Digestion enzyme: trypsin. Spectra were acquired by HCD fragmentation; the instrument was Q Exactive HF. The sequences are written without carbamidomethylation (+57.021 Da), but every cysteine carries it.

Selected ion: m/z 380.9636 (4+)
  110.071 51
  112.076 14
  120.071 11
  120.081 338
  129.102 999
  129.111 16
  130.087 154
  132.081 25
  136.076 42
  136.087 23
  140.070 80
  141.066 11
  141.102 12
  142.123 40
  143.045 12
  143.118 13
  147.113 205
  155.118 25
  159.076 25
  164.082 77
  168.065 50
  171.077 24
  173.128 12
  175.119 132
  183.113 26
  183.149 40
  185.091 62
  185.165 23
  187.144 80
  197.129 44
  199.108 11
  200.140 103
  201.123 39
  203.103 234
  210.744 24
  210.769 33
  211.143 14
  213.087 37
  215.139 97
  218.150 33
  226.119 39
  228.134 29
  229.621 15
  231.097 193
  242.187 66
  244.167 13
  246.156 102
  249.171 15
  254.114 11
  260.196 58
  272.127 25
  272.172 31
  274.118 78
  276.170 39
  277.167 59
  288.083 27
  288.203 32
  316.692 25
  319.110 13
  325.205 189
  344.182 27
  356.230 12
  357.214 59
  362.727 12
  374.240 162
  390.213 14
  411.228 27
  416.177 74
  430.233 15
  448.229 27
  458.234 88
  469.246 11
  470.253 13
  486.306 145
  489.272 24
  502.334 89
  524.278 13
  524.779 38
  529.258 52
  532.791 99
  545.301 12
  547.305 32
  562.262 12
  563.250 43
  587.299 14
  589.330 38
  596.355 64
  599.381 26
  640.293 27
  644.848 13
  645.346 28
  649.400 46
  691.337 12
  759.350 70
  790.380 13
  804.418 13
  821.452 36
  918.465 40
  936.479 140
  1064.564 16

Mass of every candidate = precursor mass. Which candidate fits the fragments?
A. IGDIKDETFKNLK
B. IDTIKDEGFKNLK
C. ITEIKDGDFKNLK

Choose C, ITEIKDGDFKNLK.

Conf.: high, 99%
Fragment ions:
- 120.081: F immonium
- 129.102: y1-H2O
- 130.087: y1-NH3
- 147.113: y1
- 187.144: a2
- 197.129: b2-H2O
- 215.139: b2
- 242.187: y2-H2O
- 260.196: y2
- 288.083: int DGD
- 316.692: y5-NH3²⁺
- 325.205: y5²⁺
- 344.182: b3
- 356.230: y3-H2O
- 357.214: y3-NH3
- 374.240: y3
- 390.213: int FKN
- 411.228: y7²⁺
- 416.177: int KDGD
- 502.334: y4
- 524.278: y9-NH3²⁺
- 532.791: y9²⁺
- 589.330: y10²⁺
- 644.848: y11-H2O²⁺
- 645.346: y11-NH3²⁺
- 649.400: y5
- 804.418: y7-NH3
- 821.452: y7
- 918.465: y8-H2O
- 936.479: y8
- 1064.564: y9